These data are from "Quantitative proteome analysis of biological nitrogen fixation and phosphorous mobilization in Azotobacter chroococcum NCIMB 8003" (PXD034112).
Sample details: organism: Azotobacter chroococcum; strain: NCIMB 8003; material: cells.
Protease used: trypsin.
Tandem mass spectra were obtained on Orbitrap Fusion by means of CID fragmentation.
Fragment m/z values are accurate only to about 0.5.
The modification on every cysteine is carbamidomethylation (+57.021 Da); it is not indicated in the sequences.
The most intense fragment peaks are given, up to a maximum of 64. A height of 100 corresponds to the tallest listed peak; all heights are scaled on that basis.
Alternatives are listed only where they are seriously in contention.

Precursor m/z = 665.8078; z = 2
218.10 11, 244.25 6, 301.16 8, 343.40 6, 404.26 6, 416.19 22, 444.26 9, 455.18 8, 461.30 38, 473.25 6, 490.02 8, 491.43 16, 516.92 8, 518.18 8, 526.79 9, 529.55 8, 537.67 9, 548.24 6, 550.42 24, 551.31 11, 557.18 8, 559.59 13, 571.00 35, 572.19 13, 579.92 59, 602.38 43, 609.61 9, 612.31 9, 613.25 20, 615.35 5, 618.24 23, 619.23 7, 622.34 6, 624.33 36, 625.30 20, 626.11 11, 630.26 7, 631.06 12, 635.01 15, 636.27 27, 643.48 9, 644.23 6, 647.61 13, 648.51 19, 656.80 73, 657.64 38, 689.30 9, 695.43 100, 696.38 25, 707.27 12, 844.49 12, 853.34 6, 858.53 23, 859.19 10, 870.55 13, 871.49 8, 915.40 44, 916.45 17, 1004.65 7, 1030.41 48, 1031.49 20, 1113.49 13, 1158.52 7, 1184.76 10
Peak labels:
- y6, 695.43
- parent-H2O²⁺, 656.80
- y10²⁺, 579.92
- y9, 1030.41
- y8, 915.40
- y4, 461.30
- y5, 624.33
- y10-H2O²⁺, 571.00
- b6, 636.27
- y6 M+1, 696.38
- y7, 858.53
- b6-H2O, 618.24
- b4, 416.19
- y9 M+1, 1031.49
- y8 M+1, 916.45
- b10, 1113.49
- b7, 707.27
- y2, 218.10
- b7-H2O, 689.30
- y4-NH3, 444.26
- b3, 301.16
- b5-H2O, 455.18
- y10, 1158.52
- y11²⁺, 630.26
- b8-NH3, 853.34
- b5, 473.25
Peptide call: ATQDGYAYNEAK (almost certain, 99%)
Modifications: none; Molecular formula: C57H83N15O22; Calculated monoisotopic mass: 1329.5837 Da; Precursor error: +13.0 ppm; Bond coverage: 9 of 11; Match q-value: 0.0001; Residues whose order the peaks leave open: N9-E10, A11-K12